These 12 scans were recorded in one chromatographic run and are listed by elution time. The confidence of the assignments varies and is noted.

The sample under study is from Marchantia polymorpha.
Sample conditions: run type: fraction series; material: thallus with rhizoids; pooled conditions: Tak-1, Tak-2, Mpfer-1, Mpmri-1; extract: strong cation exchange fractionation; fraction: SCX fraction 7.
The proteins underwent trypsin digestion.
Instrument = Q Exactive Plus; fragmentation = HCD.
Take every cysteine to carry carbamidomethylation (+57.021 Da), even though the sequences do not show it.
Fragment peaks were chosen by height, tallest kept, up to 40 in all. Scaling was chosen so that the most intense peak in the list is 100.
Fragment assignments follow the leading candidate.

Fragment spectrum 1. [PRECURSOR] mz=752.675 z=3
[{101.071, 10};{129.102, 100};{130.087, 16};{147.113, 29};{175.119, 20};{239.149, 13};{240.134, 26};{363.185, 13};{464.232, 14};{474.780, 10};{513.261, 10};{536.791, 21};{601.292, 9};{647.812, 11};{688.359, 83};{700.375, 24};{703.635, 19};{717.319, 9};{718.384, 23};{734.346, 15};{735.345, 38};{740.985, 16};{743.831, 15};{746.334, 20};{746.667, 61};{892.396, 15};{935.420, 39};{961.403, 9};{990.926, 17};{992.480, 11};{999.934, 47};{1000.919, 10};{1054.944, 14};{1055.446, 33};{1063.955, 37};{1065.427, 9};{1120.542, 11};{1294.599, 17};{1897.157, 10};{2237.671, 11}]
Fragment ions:
147.113 → y1 +K
363.185 → y3 +SE
464.232 → y4 +T
735.345 → y7 +EAA
992.480 → y9 +EK
1120.542 → y10 +Q
1294.599 → y12 +SS
647.812 → y12++
935.420 → y18++
999.934 → y19++ +E
1063.955 → y20++ +Q
601.292 → b6
961.403 → b9 +CAE
1054.944 → b20++
129.102 → y1-H2O
130.087 → y1-NH3
990.926 → y19-H2O++
1055.446 → y20-NH3++
239.149 → b2-H2O
240.134 → b2-NH3
746.334 → precursor-H2O+++
746.667 → precursor-NH3+++
101.071 → Q immonium
Peptide: KQESGACAESSQEKEAATSEK selected as M+1
Certainty: 0.99
Modifications: only the fixed ones
Backbone bonds with an ion: 11 of 20
Order not fixed by the main ion series: S4-A6, C7-E9, E13-K14, E15-A17, S19-E20

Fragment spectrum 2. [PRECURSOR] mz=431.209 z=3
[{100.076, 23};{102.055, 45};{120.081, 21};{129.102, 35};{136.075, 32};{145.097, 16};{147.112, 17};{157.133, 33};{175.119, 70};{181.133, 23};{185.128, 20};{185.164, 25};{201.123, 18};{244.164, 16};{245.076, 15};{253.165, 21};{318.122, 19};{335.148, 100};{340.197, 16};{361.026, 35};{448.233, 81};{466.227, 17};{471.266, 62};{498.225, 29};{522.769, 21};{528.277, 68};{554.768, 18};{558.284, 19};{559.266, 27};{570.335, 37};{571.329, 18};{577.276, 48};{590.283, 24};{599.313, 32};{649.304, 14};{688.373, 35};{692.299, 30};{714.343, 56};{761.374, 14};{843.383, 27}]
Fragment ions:
175.119 → y1 +R
335.148 → y2 +C
448.233 → y3 +L
577.276 → y4 +E
692.299 → y5 +D
528.277 → b4
599.313 → b5 +A
714.343 → b6 +D
843.383 → b7 +E
318.122 → y2-NH3
559.266 → y4-H2O
253.165 → b2-NH3
245.076 → internal DE
102.055 → E immonium
Peptide: IREEADELCR selected as M+1
Certainty: 0.99
Modifications: only the fixed ones
Backbone bonds with an ion: 6 of 9
Source protein: Phosphoribosyl-AMP cyclohydrolase domain-containing protein (AXG93_2912s1360, A0A176WIX5)
Order not fixed by the main ion series: I1-E4

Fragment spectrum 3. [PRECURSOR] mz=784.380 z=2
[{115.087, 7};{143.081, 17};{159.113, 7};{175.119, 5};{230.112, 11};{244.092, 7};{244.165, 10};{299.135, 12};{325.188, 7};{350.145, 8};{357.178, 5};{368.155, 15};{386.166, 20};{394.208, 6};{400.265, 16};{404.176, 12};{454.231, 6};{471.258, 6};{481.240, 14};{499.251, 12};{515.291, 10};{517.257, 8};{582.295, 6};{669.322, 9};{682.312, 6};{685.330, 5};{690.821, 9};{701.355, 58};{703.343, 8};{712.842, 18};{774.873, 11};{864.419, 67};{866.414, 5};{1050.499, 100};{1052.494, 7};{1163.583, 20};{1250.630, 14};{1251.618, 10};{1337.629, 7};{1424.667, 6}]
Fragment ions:
244.165 → y2 +PK
400.265 → y3 +R
515.291 → y4 +D
701.355 → y6 +GE
864.419 → y7 +Y
1050.499 → y8 +W
1163.583 → y9 +I
582.295 → y9++
1250.630 → y10 +S
1337.629 → y11 +S
669.322 → y11++
1424.667 → y12 +S
712.842 → y12++
143.081 → b2 +AA
230.112 → b3 +S
404.176 → b5 +SS
517.257 → b6 +I
703.343 → b7 +W
866.414 → b8 +Y
299.135 → b4-H2O
386.166 → b5-H2O
499.251 → b6-H2O
685.330 → b7-H2O
115.087 → a2
774.873 → precursor-H2O++
Peptide: AASSSIWYGEDRPK selected as M+1
Certainty: 0.99
Modifications: none
Backbone bonds with an ion: 10 of 13
Order not fixed by the main ion series: G9-E10, P13-K14

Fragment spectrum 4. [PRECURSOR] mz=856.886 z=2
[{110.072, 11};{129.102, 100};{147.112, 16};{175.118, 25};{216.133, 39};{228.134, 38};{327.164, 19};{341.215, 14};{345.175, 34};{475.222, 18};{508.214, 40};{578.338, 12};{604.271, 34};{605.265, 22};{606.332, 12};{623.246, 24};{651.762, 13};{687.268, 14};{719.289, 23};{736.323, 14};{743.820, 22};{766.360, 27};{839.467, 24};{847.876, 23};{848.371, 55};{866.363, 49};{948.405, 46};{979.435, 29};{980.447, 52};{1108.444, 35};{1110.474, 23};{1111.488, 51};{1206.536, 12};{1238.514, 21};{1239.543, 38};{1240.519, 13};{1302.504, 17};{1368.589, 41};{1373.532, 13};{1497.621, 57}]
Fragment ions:
175.118 → y1 +R
475.222 → y4 +NGE
604.271 → y5 +E
719.289 → y6 +D
866.363 → y7 +F
979.435 → y8 +L
1110.474 → y9 +M
1238.514 → y10 +Q
216.133 → b2 +SK
345.175 → b3 +E
327.164 → b3-H2O
847.876 → precursor-NH3++
848.371 → precursor-NH3++ M+1
980.447 → y8 M+1
Peptide: SKEEQMLFDENGER selected as M+1
Certainty: 0.65
Could also be: SKEEQ[+0.9840]MLFDENGER (0.30)
Either deamidation, or the instrument picked a heavier isotope.

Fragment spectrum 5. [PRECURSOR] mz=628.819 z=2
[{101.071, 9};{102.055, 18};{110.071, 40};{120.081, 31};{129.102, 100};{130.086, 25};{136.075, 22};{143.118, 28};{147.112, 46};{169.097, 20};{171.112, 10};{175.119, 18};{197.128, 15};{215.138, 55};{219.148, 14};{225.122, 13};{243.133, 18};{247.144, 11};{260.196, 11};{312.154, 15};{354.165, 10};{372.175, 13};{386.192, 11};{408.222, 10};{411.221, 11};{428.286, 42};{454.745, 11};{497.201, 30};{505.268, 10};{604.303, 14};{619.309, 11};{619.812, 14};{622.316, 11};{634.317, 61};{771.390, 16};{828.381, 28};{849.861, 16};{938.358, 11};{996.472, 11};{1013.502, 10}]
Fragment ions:
147.112 → y1 +K
408.222 → y3 +FN
634.317 → y5 +PE
386.192 → y6++ +H
1013.502 → y8 +EL
243.133 → b2 +EI
372.175 → b3 +E
622.316 → b5 +LH
129.102 → y1-H2O
130.086 → y1-NH3
996.472 → y8-NH3
225.122 → b2-H2O
354.165 → b3-H2O
604.303 → b5-H2O
102.055 → a1
215.138 → a2
619.309 → precursor-H2O++
110.071 → H immonium
120.081 → F immonium
619.812 → precursor-H2O++ M+1
Peptide: EIELHPEFNK selected as M+1
Certainty: 0.99
Modifications: none
Backbone bonds with an ion: 6 of 9
Order not fixed by the main ion series: E1-I2, P6-E7, F8-N9

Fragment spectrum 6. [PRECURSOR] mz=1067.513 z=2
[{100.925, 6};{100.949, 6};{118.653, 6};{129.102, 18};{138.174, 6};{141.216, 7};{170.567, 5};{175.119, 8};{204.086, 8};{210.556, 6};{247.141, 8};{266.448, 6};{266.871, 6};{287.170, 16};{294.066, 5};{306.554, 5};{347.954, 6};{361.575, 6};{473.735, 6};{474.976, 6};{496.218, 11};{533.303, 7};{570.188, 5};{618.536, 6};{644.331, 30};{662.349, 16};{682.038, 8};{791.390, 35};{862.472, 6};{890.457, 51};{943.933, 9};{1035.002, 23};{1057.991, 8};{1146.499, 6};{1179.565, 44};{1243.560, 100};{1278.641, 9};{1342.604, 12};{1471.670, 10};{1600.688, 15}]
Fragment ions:
175.119 → y1 +R
496.218 → y4 +M[+15.9949]SS
1146.499 → y10
1243.560 → y11 +P
1342.604 → y12 +V
1471.670 → y13 +E
1600.688 → y14 +E
943.933 → y17++ +TGK
247.141 → b2 +VF
533.303 → b5 +TGK
662.349 → b6 +E
791.390 → b7 +E
890.457 → b8 +V
1179.565 → y11-CH4SO
644.331 → b6-H2O
1035.002 → precursor-CH4SO++
1057.991 → precursor-H2O++
287.170 → internal TGK
Peptide: VFTGKEEVPTYSLADM[+15.9949]SSR selected as M+1
Certainty: 0.90
Modifications: oxidation on M16
Backbone bonds with an ion: 8 of 18
Source protein: phenylalanine--tRNA ligase (AXG93_3340s1210, A0A176VSH9)
Order not fixed by the main ion series: V1-F2, T3-K5, T10-D15, M16-S18

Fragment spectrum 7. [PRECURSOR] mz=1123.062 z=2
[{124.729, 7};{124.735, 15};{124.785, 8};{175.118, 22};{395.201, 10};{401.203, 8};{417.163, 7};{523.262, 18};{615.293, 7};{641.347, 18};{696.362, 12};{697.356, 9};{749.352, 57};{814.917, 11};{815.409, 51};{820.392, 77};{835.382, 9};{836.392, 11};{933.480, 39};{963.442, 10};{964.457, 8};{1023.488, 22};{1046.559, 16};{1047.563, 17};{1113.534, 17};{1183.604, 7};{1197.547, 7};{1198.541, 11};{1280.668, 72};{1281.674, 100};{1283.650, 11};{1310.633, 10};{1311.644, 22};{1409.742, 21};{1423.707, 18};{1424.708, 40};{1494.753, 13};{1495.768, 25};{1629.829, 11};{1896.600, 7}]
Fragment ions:
175.118 → y1 +R
395.201 → y3 +GY
523.262 → y4 +Q
749.352 → y6 +PE
820.392 → y7 +A
933.480 → y8 +I
1046.559 → y9 +L
1183.604 → y10 +H
1280.668 → y11 +P
814.917 → y14++ +GYQ
615.293 → b6
835.382 → b8 +GY
963.442 → b9 +Q
1197.547 → b11 +PH
1310.633 → b12 +L
1423.707 → b13 +I
1494.753 → b14 +A
696.362 → y12-NH3++
1113.534 → precursor-NH3++
401.203 → internal VTEA
417.163 → internal TEAD
836.392 → b8 M+1
1047.563 → y9 M+1
1198.541 → b11 M+1
1281.674 → y11 M+1
1311.644 → b12 M+1
1424.708 → b13 M+1
1495.768 → b14 M+1
Peptide: VVTEADGYQPHLIAPEQGYR selected as M+2
Certainty: 0.99
Modifications: none
Backbone bonds with an ion: 11 of 19
Order not fixed by the main ion series: V1-D6, G7-Y8, P15-E16, G18-Y19

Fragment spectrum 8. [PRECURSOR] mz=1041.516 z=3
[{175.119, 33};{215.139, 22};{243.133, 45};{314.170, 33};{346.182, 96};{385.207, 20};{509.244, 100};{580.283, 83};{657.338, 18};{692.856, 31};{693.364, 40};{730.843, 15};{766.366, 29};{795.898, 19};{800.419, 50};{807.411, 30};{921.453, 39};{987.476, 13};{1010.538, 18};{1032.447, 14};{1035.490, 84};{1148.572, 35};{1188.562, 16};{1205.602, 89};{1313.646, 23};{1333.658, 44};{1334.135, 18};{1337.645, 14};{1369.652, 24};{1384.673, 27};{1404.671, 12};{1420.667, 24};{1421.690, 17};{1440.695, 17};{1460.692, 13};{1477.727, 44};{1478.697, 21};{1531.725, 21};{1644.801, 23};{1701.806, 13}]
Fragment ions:
175.119 → y1 +R
346.182 → y3 +GN
509.244 → y4 +Y
580.283 → y5 +A
693.364 → y6 +L
807.411 → y7 +N
921.453 → y8 +N
1035.490 → y9 +N
1148.572 → y10 +L
1205.602 → y11 +G
1333.658 → y12 +Q
1420.667 → y13 +S
1477.727 → y14 +G
795.898 → y15++ +L
1404.671 → y27++
243.133 → b2 +LE
314.170 → b3 +A
385.207 → b4 +A
800.419 → b8
1313.646 → b13
657.338 → b13++
692.856 → b14++ +A
1531.725 → b15 +M[+15.9949]
766.366 → b15++
1644.801 → b16 +L
987.476 → b20++
1188.562 → y11-NH3
1460.692 → y14-NH3
730.843 → y14-NH3++
215.139 → a2
Peptide: LEAAATSRPLSSEAM[+15.9949]LGSQGLNNNLAYGNR selected as M+1
Certainty: 0.95
Modifications: oxidation on M15
Backbone bonds with an ion: 20 of 29
Order not fixed by the main ion series: L1-E2, A5-R8, P9-E13, G28-N29

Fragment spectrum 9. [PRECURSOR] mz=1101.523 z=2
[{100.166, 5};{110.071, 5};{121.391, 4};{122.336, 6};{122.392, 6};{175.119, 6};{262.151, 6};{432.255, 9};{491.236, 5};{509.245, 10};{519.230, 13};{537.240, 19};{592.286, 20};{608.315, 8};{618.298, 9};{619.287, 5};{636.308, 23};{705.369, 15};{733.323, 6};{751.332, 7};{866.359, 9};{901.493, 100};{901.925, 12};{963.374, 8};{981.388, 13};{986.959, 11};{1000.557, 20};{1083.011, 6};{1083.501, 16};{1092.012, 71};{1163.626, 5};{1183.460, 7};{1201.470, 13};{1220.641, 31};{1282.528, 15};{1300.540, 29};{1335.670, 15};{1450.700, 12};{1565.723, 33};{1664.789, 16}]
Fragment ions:
175.119 → y1 +R
262.151 → y2 +S
432.255 → y4 +GL
592.286 → y5 +C
705.369 → y6 +I
901.493 → y8 +PV
1000.557 → y9 +V
1163.626 → y10 +Y
1220.641 → y11 +G
1335.670 → y12 +D
1450.700 → y13 +D
1565.723 → y14 +D
1664.789 → y15 +V
986.959 → y18++ +GNH
537.240 → b5
636.308 → b6 +V
751.332 → b7 +D
866.359 → b8 +D
981.388 → b9 +D
1201.470 → b11 +GY
1300.540 → b12 +V
519.230 → b5-H2O
618.298 → b6-H2O
619.287 → b6-NH3
733.323 → b7-H2O
963.374 → b9-H2O
1183.460 → b11-H2O
1282.528 → b12-H2O
509.245 → a5
608.315 → a6
1092.012 → precursor-H2O++
110.071 → H immonium
Peptide: EVGNHVDDDGYVPVICGLSR selected as M+1
Certainty: 0.99
Modifications: only the fixed ones
Backbone bonds with an ion: 14 of 19
Source protein: 2-isopropylmalate synthase (AXG93_1200s1730, A0A176WL07)
Order not fixed by the main ion series: E1-V2, G3-H5, P13-V14, G17-L18

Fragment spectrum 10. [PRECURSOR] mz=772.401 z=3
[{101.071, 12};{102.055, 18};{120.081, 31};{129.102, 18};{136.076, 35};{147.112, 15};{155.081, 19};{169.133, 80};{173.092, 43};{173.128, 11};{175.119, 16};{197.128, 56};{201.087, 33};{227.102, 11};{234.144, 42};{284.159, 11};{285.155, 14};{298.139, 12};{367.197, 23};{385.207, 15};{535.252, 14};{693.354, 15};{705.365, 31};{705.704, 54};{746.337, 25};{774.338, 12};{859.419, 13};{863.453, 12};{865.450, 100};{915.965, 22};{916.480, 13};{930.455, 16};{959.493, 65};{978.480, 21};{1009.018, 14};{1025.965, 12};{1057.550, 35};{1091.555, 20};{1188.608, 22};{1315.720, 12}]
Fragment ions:
147.112 → y1 +K
234.144 → y2 +S
535.252 → y4 +WD
863.453 → y7 +SIK
978.480 → y8 +D
1091.555 → y9 +L
865.450 → y15++
915.965 → y16++ +T
959.493 → y17++ +S
1009.018 → y18++ +V
1057.550 → y19++ +P
705.365 → y19+++
201.087 → b2 +AE
298.139 → b3 +P
129.102 → y1-H2O
173.092 → a2
169.133 → internal PV-CO
197.128 → internal PV
227.102 → internal EP
284.159 → internal PVS
385.207 → internal PVST
102.055 → E immonium
705.704 → y19+++ M+1
Peptide: AEPVSTPEVEALLDSIKWDSK selected as M+1
Certainty: 0.99
Modifications: none
Backbone bonds with an ion: 11 of 20
Source protein: Phosphoribosyl-AMP cyclohydrolase domain-containing protein (AXG93_2912s1360, A0A176WIX5)
Order not fixed by the main ion series: A1-E2, P7-L12, S15-K17, W18-D19

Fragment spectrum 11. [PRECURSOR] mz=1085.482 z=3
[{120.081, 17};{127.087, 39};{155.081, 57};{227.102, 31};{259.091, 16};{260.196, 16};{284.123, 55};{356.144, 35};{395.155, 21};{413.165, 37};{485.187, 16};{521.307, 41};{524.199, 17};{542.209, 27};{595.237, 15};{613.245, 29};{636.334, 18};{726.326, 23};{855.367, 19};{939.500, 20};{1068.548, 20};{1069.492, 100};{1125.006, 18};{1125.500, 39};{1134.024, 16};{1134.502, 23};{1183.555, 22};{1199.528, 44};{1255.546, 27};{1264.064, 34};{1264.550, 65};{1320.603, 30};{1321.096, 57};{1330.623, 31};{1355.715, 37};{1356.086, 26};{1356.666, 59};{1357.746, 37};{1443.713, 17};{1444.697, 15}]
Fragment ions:
260.196 → y2 +LK
521.307 → y4 +NF
636.334 → y5 +D
939.500 → y8 +GFV
1068.548 → y9 +E
1183.555 → y10 +D
1330.623 → y11 +F
1443.713 → y12 +L
1069.492 → y18++
1134.024 → y19++ +E
1199.528 → y20++ +M
1264.064 → y21++ +E
1320.603 → y22++ +L
1356.086 → y23++ +A
155.081 → b2 +GP
284.123 → b3 +E
413.165 → b4 +E
542.209 → b5 +E
613.245 → b6 +A
726.326 → b7 +L
855.367 → b8 +E
1125.006 → y19-H2O++
1125.500 → y19-NH3++
1255.546 → y21-NH3++
395.155 → b4-H2O
524.199 → b5-H2O
595.237 → b6-H2O
127.087 → a2
227.102 → internal PE
259.091 → internal EE
356.144 → internal PEE
485.187 → internal PEEE
120.081 → F immonium
1321.096 → y22++ M+1
Peptide: GPEEEALEMEPEEDSHLFDEGFVDNFLK selected as M+2
Certainty: 0.99
Modifications: none
Backbone bonds with an ion: 17 of 27
Order not fixed by the main ion series: G1-P2, P11-H16, G21-V23, N25-F26, L27-K28

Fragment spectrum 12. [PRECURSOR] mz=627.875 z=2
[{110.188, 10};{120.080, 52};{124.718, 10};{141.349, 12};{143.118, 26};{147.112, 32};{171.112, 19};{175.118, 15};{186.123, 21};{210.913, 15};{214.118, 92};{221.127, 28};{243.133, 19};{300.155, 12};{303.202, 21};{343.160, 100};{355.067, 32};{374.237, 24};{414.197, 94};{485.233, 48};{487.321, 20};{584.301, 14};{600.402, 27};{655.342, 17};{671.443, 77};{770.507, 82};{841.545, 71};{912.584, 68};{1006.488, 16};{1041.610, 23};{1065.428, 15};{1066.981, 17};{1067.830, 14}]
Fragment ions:
147.112 → y1 +K
303.202 → y3 +GV
374.237 → y4 +A
487.321 → y5 +L
600.402 → y6 +L
671.443 → y7 +A
770.507 → y8 +V
841.545 → y9 +A
912.584 → y10 +A
214.118 → b2 +[+43.0058]-GL
343.160 → b3 +E
414.197 → b4 +A
485.233 → b5 +A
584.301 → b6 +V
655.342 → b7 +A
186.123 → a2
143.118 → internal AV-CO
171.112 → internal AV
243.133 → internal LE
Peptide: [+43.0058]-GLEAAVALLAGVK
Certainty: 0.90
Modifications: carbamylation on the N-terminus
Backbone bonds with an ion: 10 of 12
Order not fixed by the main ion series: G1-L2, G11-V12